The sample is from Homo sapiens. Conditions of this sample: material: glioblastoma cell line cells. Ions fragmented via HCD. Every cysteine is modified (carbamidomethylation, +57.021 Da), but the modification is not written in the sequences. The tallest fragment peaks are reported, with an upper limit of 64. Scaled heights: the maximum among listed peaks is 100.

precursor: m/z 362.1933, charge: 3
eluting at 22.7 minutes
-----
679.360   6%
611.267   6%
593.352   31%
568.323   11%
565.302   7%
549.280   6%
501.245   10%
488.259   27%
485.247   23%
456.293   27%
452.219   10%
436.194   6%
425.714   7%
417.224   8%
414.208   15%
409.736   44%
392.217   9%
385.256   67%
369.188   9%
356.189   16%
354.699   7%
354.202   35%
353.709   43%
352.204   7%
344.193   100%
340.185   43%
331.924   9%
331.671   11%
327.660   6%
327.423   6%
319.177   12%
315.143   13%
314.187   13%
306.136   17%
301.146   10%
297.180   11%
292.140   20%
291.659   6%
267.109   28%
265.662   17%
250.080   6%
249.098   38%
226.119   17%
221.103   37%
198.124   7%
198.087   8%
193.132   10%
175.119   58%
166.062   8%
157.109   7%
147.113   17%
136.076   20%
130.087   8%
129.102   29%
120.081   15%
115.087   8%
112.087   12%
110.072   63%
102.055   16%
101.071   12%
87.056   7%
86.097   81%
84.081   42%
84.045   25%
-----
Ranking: {"EHPQHAPLR": "confident, 98%"}
Modified residues: none
Monoisotopic mass: 1083.5574 Da
Precursor mass error: +0.6 ppm
Matched intensity: 47%
Protein match: SH2B adapter protein 3 (SH2B3, Q9UQQ2)
Location: 51-59
Residues the ladder does not order: P3-Q4, P7-L8
Interpreted peaks:
84.05	immonium E-H2O
86.10	immonium L/I
101.07	immonium Q
102.06	a1
110.07	immonium H
112.09	immonium R-NH3
157.11	y1-H2O
175.12	y1
193.13	y3 2+
198.12	PQ-CO internal
226.12	PQ internal
249.10	b2-H2O
267.11	b2
297.18	y5 2+
306.14	b5-H2O 2+
315.14	b5 2+
319.18	y8 3+
356.19	parent-H2O 3+
385.26	y3
409.74	y7 2+
456.29	y4
593.35	y5
611.27	b5-H2O